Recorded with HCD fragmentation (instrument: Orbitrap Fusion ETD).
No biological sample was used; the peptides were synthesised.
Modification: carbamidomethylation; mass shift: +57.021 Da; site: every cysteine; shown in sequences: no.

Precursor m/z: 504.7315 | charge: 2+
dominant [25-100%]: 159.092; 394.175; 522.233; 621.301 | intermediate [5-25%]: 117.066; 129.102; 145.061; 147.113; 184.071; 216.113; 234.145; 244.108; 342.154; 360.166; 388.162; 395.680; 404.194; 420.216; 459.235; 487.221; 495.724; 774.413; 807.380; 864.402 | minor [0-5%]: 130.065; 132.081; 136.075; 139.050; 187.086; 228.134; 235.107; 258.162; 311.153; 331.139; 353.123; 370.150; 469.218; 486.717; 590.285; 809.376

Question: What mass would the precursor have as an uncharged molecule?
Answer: 1007.448 Da. Working: subtract the proton mass 1.00728 from the m/z, then multiply by 2.

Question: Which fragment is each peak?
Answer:
m/z 117.066: a2
m/z 129.102: y1-H2O
m/z 145.061: b2
m/z 147.113: y1
m/z 159.092: imm W
m/z 184.071: b3-H2O
m/z 216.113: GW-CO internal
m/z 228.134: VQ internal
m/z 234.145: y2
m/z 244.108: GW internal
m/z 311.153: y5^2
m/z 331.139: SGW internal
m/z 360.166: a4
m/z 370.150: b4-H2O
m/z 388.162: b4
m/z 394.175: y3
m/z 395.680: y6-NH3^2
m/z 404.194: y6^2
m/z 469.218: b5-H2O
m/z 495.724: parent-H2O^2
m/z 522.233: y4
m/z 621.301: y5
m/z 807.380: y6
m/z 864.402: y7

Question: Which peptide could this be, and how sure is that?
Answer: GSGWVQCSK 99%